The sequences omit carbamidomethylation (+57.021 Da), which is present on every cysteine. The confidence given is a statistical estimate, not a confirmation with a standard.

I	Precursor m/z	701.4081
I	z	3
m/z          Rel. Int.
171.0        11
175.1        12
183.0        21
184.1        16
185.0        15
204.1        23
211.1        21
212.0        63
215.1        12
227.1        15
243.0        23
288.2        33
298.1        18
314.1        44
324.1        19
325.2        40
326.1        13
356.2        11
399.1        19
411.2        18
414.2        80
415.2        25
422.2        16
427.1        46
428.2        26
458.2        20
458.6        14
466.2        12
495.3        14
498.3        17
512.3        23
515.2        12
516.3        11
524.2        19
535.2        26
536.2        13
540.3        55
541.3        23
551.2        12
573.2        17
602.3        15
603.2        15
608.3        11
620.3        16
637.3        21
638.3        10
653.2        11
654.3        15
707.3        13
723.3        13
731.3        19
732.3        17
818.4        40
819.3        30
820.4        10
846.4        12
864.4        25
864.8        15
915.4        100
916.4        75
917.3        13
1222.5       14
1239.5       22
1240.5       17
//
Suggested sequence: IEALLLPLPNLPSESTPIGK (99%)
Molecular formula: C97H164N22O29; Calculated mass: 2101.2035 Da; Precursor mass error: -0.5 ppm; Share of listed intensity explained: 48%; Bond coverage: 11 of 19; Source protein: Serine--tRNA ligase (serS, Q10YR2); Protein's organism: Trichodesmium erythraeum; Observed mass: 2101.202 Da
Matched peaks: 204.1 y2 | 414.2 y4 | 602.3 y6 | 731.3 y7 | 818.4 y8 | 915.4 y9 | 458.2 y9++ | 1239.5 y12 | 620.3 y12++ | 243.0 b2 | 314.1 b3 | 427.1 b4 | 540.3 b5 | 215.1 a2 | 399.1 a4 | 512.3 a5 | 515.2 y5 or y10++ | 415.2 y4 isotope | 541.3 b5 isotope | 916.4 y9 isotope | 1240.5 y12 isotope

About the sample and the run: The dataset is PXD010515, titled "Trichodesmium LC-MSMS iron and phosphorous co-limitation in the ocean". Sample: Trichodesmium erythraeum IMS101. Sample details: strain: IMS101. Peptides were produced with trypsin as the protease. Which instrument? Orbitrap Fusion. Expect fragment mass errors of up to 0.5 m/z.